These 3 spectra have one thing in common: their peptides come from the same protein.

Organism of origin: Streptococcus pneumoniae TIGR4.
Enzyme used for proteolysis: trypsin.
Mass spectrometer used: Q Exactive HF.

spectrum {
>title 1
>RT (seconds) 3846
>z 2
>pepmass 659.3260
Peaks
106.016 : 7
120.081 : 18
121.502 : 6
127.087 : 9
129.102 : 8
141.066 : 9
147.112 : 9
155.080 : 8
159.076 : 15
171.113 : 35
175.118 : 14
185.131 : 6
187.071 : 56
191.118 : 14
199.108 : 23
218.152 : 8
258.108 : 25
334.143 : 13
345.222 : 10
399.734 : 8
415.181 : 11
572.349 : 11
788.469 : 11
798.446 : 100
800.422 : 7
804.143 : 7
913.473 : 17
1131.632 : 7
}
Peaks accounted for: imm. F (120.081), a2 (159.076), IG internal (171.113), y1 (175.118), b2 (187.071), b3 (258.108), y3 (345.222), y5 (572.349), y7 (798.446), y8 (913.473)
Candidates:
  GEAFDPENIGLR [99%]

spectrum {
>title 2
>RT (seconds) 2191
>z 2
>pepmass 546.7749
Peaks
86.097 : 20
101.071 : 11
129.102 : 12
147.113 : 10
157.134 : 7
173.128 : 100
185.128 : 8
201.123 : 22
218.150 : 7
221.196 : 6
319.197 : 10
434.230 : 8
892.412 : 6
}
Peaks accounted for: imm. L/I (86.097), y1-H2O (129.102), y1 (147.113), a2 (173.128), b2 (201.123), y2 (218.150), y3 (319.197)
Candidates:
  TVETDIDTAK [99%]

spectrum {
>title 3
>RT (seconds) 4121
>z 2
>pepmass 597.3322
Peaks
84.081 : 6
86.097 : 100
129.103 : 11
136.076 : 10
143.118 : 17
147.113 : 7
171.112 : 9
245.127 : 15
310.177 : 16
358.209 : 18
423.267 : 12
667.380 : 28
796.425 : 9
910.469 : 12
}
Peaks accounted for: imm. K-NH3 (84.081), imm. L/I (86.097), y1-H2O (129.103), imm. Y (136.076), a2 (143.118), y1 (147.113), b2 (171.112), PF internal (245.127), y2 (310.177), y3 (423.267), y5 (667.380), y6 (796.425), y7 (910.469)
Candidates:
  LGINEPFLYK [99%]

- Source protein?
  Alanine--tRNA ligase (alaS, Q97Q48).

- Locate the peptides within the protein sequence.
  GEAFDPENIGLR (176-187), LGINEPFLYK (320-329), TVETDIDTAK (631-640).

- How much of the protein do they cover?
  A total of 32 of 872 residues (4%).